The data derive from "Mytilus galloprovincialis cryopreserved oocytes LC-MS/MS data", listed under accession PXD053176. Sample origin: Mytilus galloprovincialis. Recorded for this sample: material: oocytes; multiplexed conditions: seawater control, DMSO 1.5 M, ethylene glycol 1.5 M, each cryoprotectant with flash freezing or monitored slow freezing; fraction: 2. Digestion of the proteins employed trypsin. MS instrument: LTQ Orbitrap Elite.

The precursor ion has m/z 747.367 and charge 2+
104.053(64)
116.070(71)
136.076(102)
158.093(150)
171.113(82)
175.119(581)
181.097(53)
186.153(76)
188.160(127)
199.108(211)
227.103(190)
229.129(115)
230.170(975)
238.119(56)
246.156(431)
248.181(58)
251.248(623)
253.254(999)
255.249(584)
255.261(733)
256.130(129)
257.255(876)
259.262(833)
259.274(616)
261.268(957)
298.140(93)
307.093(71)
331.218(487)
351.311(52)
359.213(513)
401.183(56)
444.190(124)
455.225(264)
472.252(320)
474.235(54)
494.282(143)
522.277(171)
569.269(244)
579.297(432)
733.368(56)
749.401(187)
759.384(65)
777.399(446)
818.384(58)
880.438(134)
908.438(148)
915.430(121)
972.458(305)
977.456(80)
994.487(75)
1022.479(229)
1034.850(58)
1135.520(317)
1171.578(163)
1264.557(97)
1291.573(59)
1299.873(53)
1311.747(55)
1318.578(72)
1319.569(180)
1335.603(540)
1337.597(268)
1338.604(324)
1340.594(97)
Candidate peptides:
1) (+229.16)-EYGPTMNPEAR - 99%
Modifications: a TMT 6/10/11-plex tag on the N-terminus
Formula: C61[13C]4H101N16[15N]O21S
Theoretical neutral mass: 1492.7183 Da
Matched intensity: 45%
Bond coverage: 9 of 10
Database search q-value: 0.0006
Measured neutral mass: 1492.719 Da
Ion assignments: 104.053 [imm(M)]; 136.076 [imm(Y)]; 158.093 [y1-NH3]; 175.119 [y1]; 229.129 [y2-NH3]; 230.170 [intact tag]; 238.119 [int GPT-H2O]; 246.156 [y2]; 256.130 [int GPT]; 298.140 [int PEA]; 331.218 [a1]; 359.213 [b1]; 401.183 [y7-NH3++]; 444.190 [int PTMN]; 455.225 [y4-NH3]; 472.252 [y4]; 494.282 [a2]; 522.277 [b2]; 569.269 [y5-NH3]; 579.297 [b3]; 749.401 [a5]; 759.384 [b5-H2O]; 777.399 [b5]; 818.384 [y7]; 880.438 [a6]; 908.438 [b6]; 915.430 [y8]; 972.458 [y9]; 994.487 [a7]; 1022.479 [b7]; 1135.520 [y10]